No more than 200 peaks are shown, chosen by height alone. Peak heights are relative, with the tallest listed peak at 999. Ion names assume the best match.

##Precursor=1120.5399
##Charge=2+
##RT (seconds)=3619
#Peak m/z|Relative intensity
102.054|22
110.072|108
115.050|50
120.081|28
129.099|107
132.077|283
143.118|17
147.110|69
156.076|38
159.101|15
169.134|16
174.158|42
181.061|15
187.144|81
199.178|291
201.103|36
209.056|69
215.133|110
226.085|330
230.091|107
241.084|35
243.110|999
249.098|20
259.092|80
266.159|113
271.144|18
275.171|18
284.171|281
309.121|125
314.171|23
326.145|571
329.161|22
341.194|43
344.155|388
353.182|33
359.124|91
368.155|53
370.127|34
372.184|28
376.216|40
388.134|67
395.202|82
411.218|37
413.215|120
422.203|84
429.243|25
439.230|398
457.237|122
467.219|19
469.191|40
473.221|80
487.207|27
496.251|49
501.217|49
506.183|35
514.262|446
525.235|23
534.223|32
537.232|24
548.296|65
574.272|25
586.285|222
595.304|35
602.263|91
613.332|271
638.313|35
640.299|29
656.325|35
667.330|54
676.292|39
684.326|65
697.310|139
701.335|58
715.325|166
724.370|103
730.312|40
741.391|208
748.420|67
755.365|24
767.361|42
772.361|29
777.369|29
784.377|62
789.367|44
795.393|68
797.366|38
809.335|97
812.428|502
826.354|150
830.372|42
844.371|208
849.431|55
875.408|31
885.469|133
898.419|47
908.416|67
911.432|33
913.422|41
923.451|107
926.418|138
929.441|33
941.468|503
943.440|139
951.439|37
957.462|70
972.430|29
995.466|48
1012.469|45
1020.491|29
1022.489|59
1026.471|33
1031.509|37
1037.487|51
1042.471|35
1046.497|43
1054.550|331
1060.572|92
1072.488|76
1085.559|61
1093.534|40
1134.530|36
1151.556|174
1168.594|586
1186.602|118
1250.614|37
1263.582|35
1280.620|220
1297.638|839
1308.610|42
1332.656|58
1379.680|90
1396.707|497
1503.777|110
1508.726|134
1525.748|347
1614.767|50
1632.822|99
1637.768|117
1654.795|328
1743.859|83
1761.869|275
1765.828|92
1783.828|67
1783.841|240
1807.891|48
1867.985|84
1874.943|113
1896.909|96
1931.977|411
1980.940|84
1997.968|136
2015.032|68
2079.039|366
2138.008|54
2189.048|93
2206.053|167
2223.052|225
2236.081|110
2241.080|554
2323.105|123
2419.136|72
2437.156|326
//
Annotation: 102.054 imm. E, 110.072 imm. H, 226.085 b2-NH3, 241.084 internal EE-H2O, 243.110 b2, 259.092 internal EE, 266.159 y2-H2O, 284.171 y2, 314.171 internal LEA, 326.145 b3-H2O, 344.155 b3, 368.155 internal TEH, 370.127 internal EEE-H2O, 388.134 internal EEE, 395.202 y3-H2O, 413.215 y3, 429.243 a4, 439.230 b4-H2O, 457.237 b4, 473.221 internal TLEE, 487.207 internal EEEV, 496.251 y4-H2O, 501.217 internal LEEE, 514.262 y4, 586.285 b5, 613.332 y5, 697.310 b6-H2O, 715.325 b6, 724.370 y6-NH3, 741.391 y6, 795.393 y7-NH3, 812.428 y7, 826.354 b7-H2O, 844.371 b7, 923.451 y8-H2O, 926.418 b8-NH3, 941.468 y8, 943.440 b8, 1054.550 y9, 1072.488 b9, 1151.556 y10-NH3, 1168.594 y10, 1280.620 y11-NH3, 1297.638 y11, 1379.680 y12-NH3, 1396.707 y12, 1508.726 y13-NH3, 1525.748 y13, 1637.768 y14-NH3, 1654.795 y14, 1765.828 y15-H2O, 1783.841 y15, 1896.909 y16, 1980.940 y17-NH3, 1997.968 y17
Peptide: NQTLEEEVENLEAQVTEHK
Probability: 99%
Modifications: none; Precursor mass error: +2.1 ppm; Explained intensity: 59%; Backbone bonds with an ion: 16 of 18; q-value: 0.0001; Neutral mass: 2239.065 Da; Residues the ladder does not order: N1-Q2, H18-K19

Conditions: The protein sample was treated with trypsin for digestion.